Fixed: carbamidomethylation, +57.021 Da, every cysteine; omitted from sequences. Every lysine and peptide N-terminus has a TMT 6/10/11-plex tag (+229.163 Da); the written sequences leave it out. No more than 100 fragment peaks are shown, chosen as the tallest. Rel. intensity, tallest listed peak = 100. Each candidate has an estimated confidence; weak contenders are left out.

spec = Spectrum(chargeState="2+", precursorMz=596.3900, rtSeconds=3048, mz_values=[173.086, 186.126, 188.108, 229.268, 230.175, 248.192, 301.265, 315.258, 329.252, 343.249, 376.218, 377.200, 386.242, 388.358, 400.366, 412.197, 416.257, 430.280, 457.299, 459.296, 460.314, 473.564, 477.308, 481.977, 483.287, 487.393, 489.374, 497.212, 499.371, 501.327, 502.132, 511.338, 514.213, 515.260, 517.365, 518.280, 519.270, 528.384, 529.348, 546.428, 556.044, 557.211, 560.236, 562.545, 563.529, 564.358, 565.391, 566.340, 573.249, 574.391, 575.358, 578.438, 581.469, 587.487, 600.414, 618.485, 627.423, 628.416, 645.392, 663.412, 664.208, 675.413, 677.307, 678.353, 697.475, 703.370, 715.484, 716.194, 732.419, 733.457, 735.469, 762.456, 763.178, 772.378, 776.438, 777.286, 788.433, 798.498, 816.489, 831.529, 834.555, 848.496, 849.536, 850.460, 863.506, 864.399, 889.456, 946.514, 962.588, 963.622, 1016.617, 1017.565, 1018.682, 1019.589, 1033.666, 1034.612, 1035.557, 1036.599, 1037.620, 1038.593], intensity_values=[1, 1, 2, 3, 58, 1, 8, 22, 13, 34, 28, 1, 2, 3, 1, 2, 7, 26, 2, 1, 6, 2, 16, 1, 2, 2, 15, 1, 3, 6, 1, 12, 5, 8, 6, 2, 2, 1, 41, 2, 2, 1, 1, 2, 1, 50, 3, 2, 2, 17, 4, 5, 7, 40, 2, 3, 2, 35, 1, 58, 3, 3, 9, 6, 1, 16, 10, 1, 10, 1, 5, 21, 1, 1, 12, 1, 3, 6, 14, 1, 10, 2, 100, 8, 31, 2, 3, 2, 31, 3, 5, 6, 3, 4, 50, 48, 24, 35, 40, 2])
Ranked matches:
1. ISVVSTK [99%]
Formula: C48[13C]8H100N10[15N]2O15
Monoisotopic mass: 1190.7640 Da
Intensity explained: 28%
Bonds covered: 6 of 6
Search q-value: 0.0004
Protein match: Isoform 4 of Apoptotic chromatin condensation inducer in the nucleus (ACIN1, Q9UKV3-5)
Residues: 824-830
Protein's organism: Homo sapiens
Identified fragments: a1 (315.258); b1 (343.249); y6-H2O^2+ (416.257); b2 (430.280); y2-H2O (459.296); y2 (477.308); b3-H2O (511.338); b3 (529.348); y3 (564.358); a4 (600.414); b4 (628.416); y4-H2O (645.392); y4 (663.412); b6 (816.489)

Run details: The sample originates from Homo sapiens. Experimental condition: run type: fraction series; strain: Jurkat; material: cells; health: T-cell acute lymphoblastic leukemia cell line; time: 4 hours; tmt channels: vehicle (DMSO) x3, ALV1 1 µM, ALV2 1 µM; fraction: 3. Protein cleavage by trypsin. Acquisition details: instrument Orbitrap Fusion Lumos, fragmentation CID.